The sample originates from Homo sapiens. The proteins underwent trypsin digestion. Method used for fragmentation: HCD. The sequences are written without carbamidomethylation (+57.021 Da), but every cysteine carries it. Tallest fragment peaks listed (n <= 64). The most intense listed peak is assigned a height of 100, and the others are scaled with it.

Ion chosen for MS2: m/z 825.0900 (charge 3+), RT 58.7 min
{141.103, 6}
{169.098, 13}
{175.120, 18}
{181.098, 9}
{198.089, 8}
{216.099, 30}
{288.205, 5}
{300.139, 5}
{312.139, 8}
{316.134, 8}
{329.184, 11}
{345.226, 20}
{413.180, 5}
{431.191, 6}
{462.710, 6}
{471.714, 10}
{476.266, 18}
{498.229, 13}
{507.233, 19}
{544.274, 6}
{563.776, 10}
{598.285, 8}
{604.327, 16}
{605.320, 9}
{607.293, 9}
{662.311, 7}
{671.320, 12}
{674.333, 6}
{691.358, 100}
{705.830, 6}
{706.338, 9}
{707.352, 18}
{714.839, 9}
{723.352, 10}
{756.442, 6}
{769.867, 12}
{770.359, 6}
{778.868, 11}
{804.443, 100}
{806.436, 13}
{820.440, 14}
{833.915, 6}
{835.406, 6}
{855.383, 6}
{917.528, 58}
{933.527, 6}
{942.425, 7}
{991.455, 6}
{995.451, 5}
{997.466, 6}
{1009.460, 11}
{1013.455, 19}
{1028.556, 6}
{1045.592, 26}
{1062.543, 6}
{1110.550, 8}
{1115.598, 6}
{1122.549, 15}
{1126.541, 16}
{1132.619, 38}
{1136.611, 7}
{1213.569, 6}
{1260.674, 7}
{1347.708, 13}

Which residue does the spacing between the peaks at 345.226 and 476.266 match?
The step is 131.040; methionine (M) has residue mass 131.040 and matches it.

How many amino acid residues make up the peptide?
Peptide length = 23 residues.

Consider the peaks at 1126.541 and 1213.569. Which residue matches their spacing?
Peak-to-peak difference 87.028; matches serine (S), residue mass 87.032.

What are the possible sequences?
PAM[+15.9949]LASHMSALSQSQLISQMGIR
Assignment confidence: 90%
Other possibilities: PAMLASHM[+15.9949]SALSQSQLISQMGIR 5%
Same sequence; the site is what is uncertain.

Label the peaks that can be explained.
141.103 (a2), 169.098 (b2), 175.120 (y1), 198.089 (internal-SQ-H2O), 216.099 (internal-SQ), 288.205 (y2), 316.134 (b3), 329.184 (internal-LSQ), 345.226 (y3), 431.191 (internal-SQSQ), 462.710 (b9-H2O++), 471.714 (b9++), 476.266 (y4), 498.229 (b10-H2O++), 507.233 (b10++), 563.776 (b11++), 598.285 (b12-H2O++), 604.327 (y5), 607.293 (b12++), 662.311 (b13-H2O++), 671.320 (b13++), 674.333 (y6-NH3), 691.358 (y6), 705.830 (b14-H2O++), 706.338 (b7-H2O), 714.839 (b14++), 769.867 (b15-H2O++), 770.359 (b15-NH3++), 778.868 (b15++), 804.443 (y7), 835.406 (b16++), 855.383 (b8), 917.528 (y8), 942.425 (b9), 995.451 (b10-H2O), 1013.455 (b10), 1028.556 (y9-NH3), 1045.592 (y9), 1062.543 (b11-CH4SO), 1115.598 (y10-NH3), 1126.541 (b11), 1132.619 (y10), 1213.569 (b12), 1260.674 (y11), 1347.708 (y12)

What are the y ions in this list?
y1, y2, y3, y4, y5, y6, y7, y8, y9, y10, y11 and y12.